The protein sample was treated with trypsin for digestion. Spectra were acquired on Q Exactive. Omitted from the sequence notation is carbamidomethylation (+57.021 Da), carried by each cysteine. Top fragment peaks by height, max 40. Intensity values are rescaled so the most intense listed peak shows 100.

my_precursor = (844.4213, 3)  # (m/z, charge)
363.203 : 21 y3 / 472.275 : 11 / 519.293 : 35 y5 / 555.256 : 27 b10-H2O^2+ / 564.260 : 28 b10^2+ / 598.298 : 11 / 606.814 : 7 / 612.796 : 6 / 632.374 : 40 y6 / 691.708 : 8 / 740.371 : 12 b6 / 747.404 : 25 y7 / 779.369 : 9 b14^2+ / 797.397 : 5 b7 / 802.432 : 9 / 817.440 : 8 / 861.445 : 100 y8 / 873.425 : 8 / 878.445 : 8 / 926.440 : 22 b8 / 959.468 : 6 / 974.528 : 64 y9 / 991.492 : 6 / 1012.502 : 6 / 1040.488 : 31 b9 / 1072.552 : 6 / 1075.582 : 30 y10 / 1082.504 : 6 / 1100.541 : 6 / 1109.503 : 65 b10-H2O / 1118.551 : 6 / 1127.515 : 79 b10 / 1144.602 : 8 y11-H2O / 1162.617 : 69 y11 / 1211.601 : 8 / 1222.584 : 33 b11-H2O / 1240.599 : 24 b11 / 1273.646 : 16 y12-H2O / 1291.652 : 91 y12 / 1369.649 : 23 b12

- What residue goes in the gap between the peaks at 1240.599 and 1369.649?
  Measured gap 129.050 versus residue mass 129.043: a match to glutamate (E).

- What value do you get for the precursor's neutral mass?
  (m/z − 1.00728) × 3 = 2530.242 Da.

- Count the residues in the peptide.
  A total of 23 residues.

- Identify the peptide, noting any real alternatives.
  LFNHLDGENSIESTLNDLGVSTR (confidence 0.99)

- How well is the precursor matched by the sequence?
  A theoretical m/z of 844.4173 puts the error at +4.8 ppm.